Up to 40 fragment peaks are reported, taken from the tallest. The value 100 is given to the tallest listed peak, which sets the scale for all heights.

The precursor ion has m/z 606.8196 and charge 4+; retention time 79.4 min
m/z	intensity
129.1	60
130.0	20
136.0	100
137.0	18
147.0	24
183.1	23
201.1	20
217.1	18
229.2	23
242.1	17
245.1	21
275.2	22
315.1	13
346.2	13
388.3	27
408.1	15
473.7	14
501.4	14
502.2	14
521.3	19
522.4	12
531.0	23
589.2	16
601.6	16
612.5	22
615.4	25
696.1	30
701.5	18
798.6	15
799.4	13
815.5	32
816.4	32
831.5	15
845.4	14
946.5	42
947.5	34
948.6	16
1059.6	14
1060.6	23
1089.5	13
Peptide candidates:
#1 IDEKEITEDEYLMNSLILKK (99%)
Mods: none | Calculated mass: 2423.2505 Da | Precursor error: -0.5 ppm | Explained intensity: 49% | Taxon: Xenopus laevis
Fragment ions:
immonium Y: 136.0
y(1)-H2O: 129.1
y(8): 946.5
y(7): 815.5
y(3): 388.3
b(5): 615.4
y(1): 147.0
b(2): 229.2
y(2): 275.2
a(2): 201.1
y(6): 701.5
y(13)^2+: 798.6
y(8)^2+: 473.7
y(4): 501.4
y(9): 1059.6

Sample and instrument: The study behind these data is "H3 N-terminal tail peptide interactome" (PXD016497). The sample was sourced from Xenopus laevis. Experimental condition: material: egg extract; extract: biotinylated H3.3 N-terminal tail peptide pull-down, streptavidin beads. Proteins were digested with trypsin. The fragmentation method was HCD, and the measurements were made on Orbitrap Fusion. Fragment tolerance: 0.5 m/z.